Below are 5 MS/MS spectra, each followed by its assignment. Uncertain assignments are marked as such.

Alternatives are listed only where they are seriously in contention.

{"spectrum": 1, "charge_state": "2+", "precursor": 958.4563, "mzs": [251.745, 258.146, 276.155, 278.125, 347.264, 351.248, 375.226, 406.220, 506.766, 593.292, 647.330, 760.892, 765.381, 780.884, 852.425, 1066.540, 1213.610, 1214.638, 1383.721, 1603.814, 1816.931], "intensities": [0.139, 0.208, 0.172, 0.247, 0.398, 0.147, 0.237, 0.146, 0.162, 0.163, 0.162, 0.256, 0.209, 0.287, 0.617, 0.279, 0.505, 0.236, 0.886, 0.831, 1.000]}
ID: VNT(ph)HGIFTISTASMVEK with an M+1 precursor
Reliability: 98%
PTMs: phosphorylation on T3 | Explained intensity: 60% | Taxon: Homo sapiens | Stretches of unproven order: V1-T3, G5-I6, T8-I9, T11-A12, S13-M14, E16-K17
Fragment matches: 276.16 -> y2, 375.23 -> y3, 593.29 -> y5, 765.38 -> y7, 852.43 -> y8, 1066.54 -> y10, 1213.61 -> y11, 1383.72 -> y13, 760.89 -> y14^2, 258.15 -> y2-18, 1603.81 -> y15-98

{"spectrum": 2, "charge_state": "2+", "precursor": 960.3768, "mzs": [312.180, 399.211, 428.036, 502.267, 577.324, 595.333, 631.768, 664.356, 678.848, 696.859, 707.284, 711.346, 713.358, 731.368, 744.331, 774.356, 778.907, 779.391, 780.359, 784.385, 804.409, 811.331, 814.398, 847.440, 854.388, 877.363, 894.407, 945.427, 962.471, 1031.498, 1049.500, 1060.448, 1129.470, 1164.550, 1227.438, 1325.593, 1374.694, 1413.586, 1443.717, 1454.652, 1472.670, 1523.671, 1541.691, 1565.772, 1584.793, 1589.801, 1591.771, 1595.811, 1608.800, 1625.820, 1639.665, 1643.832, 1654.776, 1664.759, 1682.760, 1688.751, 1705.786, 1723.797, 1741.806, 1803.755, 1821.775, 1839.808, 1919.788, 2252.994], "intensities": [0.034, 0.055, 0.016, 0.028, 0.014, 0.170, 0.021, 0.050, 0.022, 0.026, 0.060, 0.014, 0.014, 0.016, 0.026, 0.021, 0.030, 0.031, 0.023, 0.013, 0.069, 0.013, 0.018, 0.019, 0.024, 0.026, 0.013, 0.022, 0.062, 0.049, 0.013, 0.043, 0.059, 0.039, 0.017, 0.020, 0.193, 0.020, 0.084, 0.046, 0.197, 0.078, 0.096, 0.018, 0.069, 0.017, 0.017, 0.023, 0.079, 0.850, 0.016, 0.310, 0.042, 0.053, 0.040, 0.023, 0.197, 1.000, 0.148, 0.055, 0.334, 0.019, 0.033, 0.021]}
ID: S(ph)LS(ph)PLGGRDDS(ph)PVSHR
Reliability: 99%
PTMs: phosphorylation on S1, phosphorylation on S3 and phosphorylation on S11 | Explained intensity: 21% | Taxon: Homo sapiens | Stretches of unproven order: S1-L2, P4-L5, G6-D9, D10-S11, P12-V13, H15-R16
Fragment matches: 312.18 -> y2, 399.21 -> y3, 595.33 -> y5, 877.36 -> y7, 631.77 -> y11^2, 1472.67 -> y13, 1639.67 -> y14, 577.32 -> y5-18, 664.36 -> y6-98, 894.41 -> y8-98, 1164.55 -> y11-98, 1374.69 -> y13-98, 1454.65 -> y13-18, 1541.69 -> y14-98, 811.33 -> y14-18^2, 1654.78 -> y15-98, 945.43 -> b9-98, 1060.45 -> b10-98, 1227.44 -> b11-98

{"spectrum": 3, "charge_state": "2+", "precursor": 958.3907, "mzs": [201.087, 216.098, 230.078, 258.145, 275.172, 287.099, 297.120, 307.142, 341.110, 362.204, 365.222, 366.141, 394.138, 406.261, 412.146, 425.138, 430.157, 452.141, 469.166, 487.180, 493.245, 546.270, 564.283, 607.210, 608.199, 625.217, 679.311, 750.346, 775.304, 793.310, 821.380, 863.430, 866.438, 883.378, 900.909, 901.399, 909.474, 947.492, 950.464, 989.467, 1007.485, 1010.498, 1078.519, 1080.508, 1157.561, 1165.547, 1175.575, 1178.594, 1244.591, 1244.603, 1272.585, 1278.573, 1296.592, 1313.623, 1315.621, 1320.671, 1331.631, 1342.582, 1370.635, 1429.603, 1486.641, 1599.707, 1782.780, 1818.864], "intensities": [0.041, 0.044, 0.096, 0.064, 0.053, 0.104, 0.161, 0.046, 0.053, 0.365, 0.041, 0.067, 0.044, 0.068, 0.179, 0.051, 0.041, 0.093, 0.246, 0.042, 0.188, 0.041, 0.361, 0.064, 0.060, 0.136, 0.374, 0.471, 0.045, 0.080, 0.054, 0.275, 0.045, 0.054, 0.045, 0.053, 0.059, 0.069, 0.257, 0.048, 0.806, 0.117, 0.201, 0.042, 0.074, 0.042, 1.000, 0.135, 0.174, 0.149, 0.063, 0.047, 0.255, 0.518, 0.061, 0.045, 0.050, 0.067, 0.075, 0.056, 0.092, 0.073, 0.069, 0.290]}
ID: EANN(deam)GSS(ph)PAGSLADAMSQK
Reliability: 85%
PTMs: deamidation on N4 and phosphorylation on S7 | Explained intensity: 64% | Taxon: Homo sapiens | Stretches of unproven order: E1-A2, N3-N4, Q18-K19
Fragment matches: 275.17 -> y2, 362.20 -> y3, 493.25 -> y4, 564.28 -> y5, 679.31 -> y6, 750.35 -> y7, 863.43 -> y8, 950.46 -> y9, 1007.49 -> y10, 1078.52 -> y11, 1175.58 -> y12, 1342.58 -> y13, 1429.60 -> y14, 201.09 -> b2, 430.16 -> b4, 487.18 -> b5, 258.15 -> y2-17, 546.27 -> y5-18, 989.47 -> y10-18, 1157.56 -> y12-18, 1244.59 -> y13-98, 1331.63 -> y14-98, 297.12 -> b3-18, 412.15 -> b4-18, 469.17 -> b5-18, 216.10 -> internal SQ, 230.08 -> internal NN(deam), 287.10 -> internal NN(deam)G

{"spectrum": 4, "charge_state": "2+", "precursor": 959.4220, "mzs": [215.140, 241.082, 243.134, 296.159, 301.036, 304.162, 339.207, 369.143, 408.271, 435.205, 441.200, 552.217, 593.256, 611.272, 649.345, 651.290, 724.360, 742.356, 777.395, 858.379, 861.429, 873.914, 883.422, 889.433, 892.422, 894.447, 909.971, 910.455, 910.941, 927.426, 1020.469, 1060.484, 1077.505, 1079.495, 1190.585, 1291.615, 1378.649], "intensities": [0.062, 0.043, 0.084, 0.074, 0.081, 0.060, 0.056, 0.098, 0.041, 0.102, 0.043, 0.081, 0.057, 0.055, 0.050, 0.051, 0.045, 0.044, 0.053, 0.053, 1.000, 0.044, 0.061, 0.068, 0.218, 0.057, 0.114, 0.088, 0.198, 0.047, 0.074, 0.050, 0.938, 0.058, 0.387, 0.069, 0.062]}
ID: LEES(ph)STIGQDQTLMER with an M+1 precursor
Reliability: 90%
Alternatives: LEESS(ph)TIGQDQTLMER with an M+1 precursor (5%)
The doubt is over which residue is modified.
PTMs: phosphorylation on S4 | Explained intensity: 49% | Taxon: Homo sapiens | Stretches of unproven order: L1-E2, E3-S4, T12-L13, E15-R16
Fragment matches, taking the likeliest candidate: 304.16 -> y2, 435.21 -> y3, 649.35 -> y5, 777.40 -> y6, 892.42 -> y7, 1020.47 -> y8, 1077.51 -> y9, 1190.59 -> y10, 1291.62 -> y11, 1378.65 -> y12, 243.13 -> b2, 1060.48 -> y9-17, 724.36 -> y13-98^2, 441.20 -> b4-98, 742.36 -> b7-98, 215.14 -> a2

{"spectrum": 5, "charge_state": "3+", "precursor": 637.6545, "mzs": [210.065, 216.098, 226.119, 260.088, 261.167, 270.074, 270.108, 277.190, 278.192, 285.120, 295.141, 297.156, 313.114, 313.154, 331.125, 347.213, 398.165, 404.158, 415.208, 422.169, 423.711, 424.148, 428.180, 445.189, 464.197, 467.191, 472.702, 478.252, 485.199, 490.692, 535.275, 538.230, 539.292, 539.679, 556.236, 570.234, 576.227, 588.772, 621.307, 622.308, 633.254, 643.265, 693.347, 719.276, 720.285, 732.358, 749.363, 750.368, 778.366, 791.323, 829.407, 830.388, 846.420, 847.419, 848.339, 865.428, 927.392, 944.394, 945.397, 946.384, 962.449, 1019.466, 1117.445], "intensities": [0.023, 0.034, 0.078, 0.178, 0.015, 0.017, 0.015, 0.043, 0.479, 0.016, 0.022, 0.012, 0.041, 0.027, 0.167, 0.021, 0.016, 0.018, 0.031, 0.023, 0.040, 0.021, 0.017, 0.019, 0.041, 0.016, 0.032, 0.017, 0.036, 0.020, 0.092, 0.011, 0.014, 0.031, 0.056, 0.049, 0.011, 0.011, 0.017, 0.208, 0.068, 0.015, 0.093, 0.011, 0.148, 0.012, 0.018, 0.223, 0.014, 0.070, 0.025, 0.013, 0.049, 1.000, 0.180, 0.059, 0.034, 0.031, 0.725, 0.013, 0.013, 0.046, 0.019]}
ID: none found

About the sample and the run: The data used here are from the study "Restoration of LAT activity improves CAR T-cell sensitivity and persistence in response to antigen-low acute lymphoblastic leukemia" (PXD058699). Species: Homo sapiens. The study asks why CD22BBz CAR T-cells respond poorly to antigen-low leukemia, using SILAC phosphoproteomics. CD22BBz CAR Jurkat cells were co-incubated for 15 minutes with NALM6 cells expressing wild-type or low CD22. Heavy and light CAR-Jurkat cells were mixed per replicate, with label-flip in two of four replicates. Digestion of the proteins employed trypsin. Mass spectrometer: Q Exactive HF-X. Multiply charged fragments may be listed at their singly charged m/z, since the data were charge-deconvoluted.